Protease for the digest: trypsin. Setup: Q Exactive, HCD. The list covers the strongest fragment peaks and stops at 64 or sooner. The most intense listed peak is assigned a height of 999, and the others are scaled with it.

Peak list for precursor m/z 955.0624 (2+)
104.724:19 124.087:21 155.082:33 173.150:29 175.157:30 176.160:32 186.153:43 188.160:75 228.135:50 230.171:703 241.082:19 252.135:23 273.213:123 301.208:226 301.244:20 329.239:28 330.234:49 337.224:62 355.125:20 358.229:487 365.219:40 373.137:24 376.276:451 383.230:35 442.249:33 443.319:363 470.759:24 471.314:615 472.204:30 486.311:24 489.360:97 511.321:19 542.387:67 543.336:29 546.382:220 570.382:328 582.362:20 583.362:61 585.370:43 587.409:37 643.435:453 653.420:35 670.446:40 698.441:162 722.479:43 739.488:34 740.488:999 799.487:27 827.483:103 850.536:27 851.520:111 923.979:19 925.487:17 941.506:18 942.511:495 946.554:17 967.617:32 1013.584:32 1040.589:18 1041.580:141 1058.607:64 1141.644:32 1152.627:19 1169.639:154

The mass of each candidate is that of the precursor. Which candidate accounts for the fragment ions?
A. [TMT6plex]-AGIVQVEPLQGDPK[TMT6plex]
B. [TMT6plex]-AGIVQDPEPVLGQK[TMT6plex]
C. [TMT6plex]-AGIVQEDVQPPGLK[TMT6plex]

C, i.e. [TMT6plex]-AGIVQEDVQPPGLK[TMT6plex].

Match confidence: 99%
Explained peaks: 155.08: int PG, 228.14: int VQ, 230.17: whole tag, 252.14: int PPG, 273.21: a1, 301.21: b1, 330.23: a2, 355.13: int QED-H2O, 358.23: b2, 365.22: int PPGL, 373.14: int QED, 376.28: y1, 443.32: a3, 471.31: b3, 472.20: int VQED, 489.36: y2, 542.39: a4, 546.38: y3, 570.38: b4, 643.44: y4, 670.45: a5, 698.44: b5, 740.49: y5, 799.49: a6, 827.48: b6, 851.52: y6-NH3, 925.49: b7-NH3, 942.51: b7, 946.55: parent-NH3^2+, 967.62: y7, 1013.58: a8, 1041.58: b8, 1141.64: a9, 1169.64: b9